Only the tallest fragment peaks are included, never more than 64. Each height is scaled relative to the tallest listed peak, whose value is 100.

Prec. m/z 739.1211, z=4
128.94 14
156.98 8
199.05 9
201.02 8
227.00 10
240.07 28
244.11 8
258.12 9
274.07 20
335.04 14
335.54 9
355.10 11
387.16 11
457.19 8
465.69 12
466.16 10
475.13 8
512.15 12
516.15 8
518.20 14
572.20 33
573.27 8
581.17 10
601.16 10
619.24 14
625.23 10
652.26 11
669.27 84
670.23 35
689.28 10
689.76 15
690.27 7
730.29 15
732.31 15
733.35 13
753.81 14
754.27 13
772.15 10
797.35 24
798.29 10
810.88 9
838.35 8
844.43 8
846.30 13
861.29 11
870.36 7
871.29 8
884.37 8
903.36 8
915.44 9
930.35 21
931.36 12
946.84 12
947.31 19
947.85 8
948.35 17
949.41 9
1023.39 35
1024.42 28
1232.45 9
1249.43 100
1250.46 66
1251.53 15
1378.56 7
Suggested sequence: M[Oxidation]KEITIESISDAIEKPEPEQPPNWR
Assignment confidence: confident, 99%
Molecular formula: C129H205N33O44S
Explained intensity: 64%
Cleavages seen: 16 of 24
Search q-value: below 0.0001
Order not fixed by the main ion series: M1-I4, S8-I9, P16-E17, P18-E19, N23-R25
Marked peaks: 475.13 (y3); 572.20 (y4); 669.27 (y5); 797.35 (y6); 1023.39 (y8); 512.15 (y8^2); 1249.43 (y10); 625.23 (y10^2); 689.28 (y11^2); 753.81 (y12^2); 810.88 (y13^2); 846.30 (y14^2); 903.36 (y15^2); 947.31 (y16^2); 518.20 (b4); 619.24 (b5); 732.31 (b6); 861.29 (b7); 156.98 (y1-H2O); 457.19 (y3-H2O); 652.26 (y5-NH3); 1232.45 (y10-NH3); 258.12 (b2-H2O); 387.16 (b3-H2O); 930.35 (b8-H2O); 601.16 (b5-H2O or b16^3); 573.27 (y4+i); 670.23 (y5+i); 798.29 (y6+i); 1024.42 (y8+i); 1250.46 (y10+i)

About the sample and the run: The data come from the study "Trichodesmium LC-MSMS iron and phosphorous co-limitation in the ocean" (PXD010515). Taxon: Trichodesmium erythraeum IMS101. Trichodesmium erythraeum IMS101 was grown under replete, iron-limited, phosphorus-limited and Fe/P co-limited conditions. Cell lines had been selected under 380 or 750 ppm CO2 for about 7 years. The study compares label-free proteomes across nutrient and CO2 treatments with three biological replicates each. The proteins were cleaved with trypsin. Mass spectrometer used: Orbitrap Fusion. Expect fragment mass errors of up to 0.5 m/z.